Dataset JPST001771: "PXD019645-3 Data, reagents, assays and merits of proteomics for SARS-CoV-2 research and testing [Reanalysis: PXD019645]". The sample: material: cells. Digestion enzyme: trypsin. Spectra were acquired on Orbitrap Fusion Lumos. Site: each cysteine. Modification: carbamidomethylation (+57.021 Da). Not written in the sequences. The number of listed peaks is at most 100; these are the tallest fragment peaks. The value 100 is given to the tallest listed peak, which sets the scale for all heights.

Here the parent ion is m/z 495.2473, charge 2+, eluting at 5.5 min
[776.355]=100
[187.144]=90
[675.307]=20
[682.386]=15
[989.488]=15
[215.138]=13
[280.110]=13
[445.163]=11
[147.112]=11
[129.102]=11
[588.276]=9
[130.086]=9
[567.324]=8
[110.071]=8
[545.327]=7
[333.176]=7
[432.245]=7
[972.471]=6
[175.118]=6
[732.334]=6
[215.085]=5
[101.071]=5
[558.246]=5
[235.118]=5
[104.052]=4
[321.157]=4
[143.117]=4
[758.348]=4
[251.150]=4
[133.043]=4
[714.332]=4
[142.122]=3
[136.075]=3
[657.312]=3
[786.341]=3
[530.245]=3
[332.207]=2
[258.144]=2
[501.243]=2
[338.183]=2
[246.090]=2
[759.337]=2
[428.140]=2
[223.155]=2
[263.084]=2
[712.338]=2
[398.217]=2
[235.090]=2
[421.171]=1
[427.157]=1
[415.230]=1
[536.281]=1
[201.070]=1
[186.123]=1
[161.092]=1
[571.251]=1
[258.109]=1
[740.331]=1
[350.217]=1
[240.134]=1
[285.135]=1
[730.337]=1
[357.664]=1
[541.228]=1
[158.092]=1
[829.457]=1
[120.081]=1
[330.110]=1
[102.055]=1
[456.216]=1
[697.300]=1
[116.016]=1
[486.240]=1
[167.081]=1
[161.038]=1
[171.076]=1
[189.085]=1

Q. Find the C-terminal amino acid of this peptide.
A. Residue: lysine (K).

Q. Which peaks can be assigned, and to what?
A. y(1) at 147.112; y(3) at 333.176; y(4) at 432.245; y(5) at 545.327; y(6) at 682.386; y(7) at 829.457; y(7)++ at 415.230; b(3) at 445.163; b(4) at 558.246; b(5) at 657.312; b(6) at 714.332; y(1)-H2O at 129.102; y(1)-NH3 at 130.086; y(2)-H2O at 258.144; b(3)-H2O at 427.157; a(1) at 133.043; a(2) at 280.110; precursor-H2O++ at 486.240; precursor at 989.488; int(HLV) at 350.217; int(FHL) at 398.217; imm(E) at 102.055; imm(H) at 110.071; imm(F) at 120.081

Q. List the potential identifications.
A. CFHLVGEK
Match probability: 99%

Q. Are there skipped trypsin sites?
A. Missed cleavages: none.

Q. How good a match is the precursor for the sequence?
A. With a calculated m/z of 495.2473, the error comes to 0.0 ppm.

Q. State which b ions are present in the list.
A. b3, b4, b5 and b6.